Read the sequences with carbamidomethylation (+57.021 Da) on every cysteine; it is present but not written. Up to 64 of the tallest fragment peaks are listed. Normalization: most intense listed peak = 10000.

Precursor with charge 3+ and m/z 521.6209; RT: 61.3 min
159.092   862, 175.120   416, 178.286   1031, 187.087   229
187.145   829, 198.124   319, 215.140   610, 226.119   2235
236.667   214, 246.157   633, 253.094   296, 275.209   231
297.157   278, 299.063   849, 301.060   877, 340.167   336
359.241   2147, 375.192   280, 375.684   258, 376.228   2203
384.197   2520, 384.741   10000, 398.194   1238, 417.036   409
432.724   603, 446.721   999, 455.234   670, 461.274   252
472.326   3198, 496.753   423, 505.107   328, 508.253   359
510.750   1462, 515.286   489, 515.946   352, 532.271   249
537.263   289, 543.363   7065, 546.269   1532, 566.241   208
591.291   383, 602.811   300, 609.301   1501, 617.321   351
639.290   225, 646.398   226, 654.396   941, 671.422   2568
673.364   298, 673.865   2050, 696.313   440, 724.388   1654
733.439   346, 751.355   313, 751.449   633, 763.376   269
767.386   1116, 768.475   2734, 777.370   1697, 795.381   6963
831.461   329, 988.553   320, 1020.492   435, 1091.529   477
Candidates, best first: {"GVVHDTWPQALIAR": 0.99}
Modifications: none | Calculated mass: 1561.8365 Da | Observed mass: 1561.841 Da | Order taken from the database: G1-D5
Peak assignments:
| m/z | ion |
|---|---|
| 159.092 | imm. W |
| 175.120 | y1 |
| 198.124 | internal-PQ-CO |
| 226.119 | internal-PQ |
| 236.667 | y4++ |
| 246.157 | y2 |
| 253.094 | internal-HD |
| 297.157 | internal-PQA |
| 359.241 | y3 |
| 376.228 | y7-NH3++ |
| 384.741 | y7++ |
| 398.194 | b7++ |
| 446.721 | b8++ |
| 472.326 | y4 |
| 508.253 | b5 |
| 510.750 | b9++ |
| 515.946 | precursor-NH3+++ |
| 537.263 | b10-H2O++ |
| 543.363 | y5 |
| 546.269 | b10++ |
| 591.291 | b6-H2O |
| 602.811 | b11++ |
| 609.301 | b6 |
| 654.396 | y6-NH3 |
| 671.422 | y6 |
| 751.449 | y7-NH3 |
| 767.386 | a7 |
| 768.475 | y7 |
| 777.370 | b7-H2O |
| 795.381 | b7 |
| 1020.492 | b9 |
| 1091.529 | b10 |

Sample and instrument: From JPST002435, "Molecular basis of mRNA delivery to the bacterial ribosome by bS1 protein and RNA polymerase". The sample under study is from Escherichia coli. Conditions of this sample: fraction: peptide SEC fraction 10. Proteolytic enzyme: trypsin. Instrument used: Orbitrap Fusion Lumos. Fragmentation used: HCD.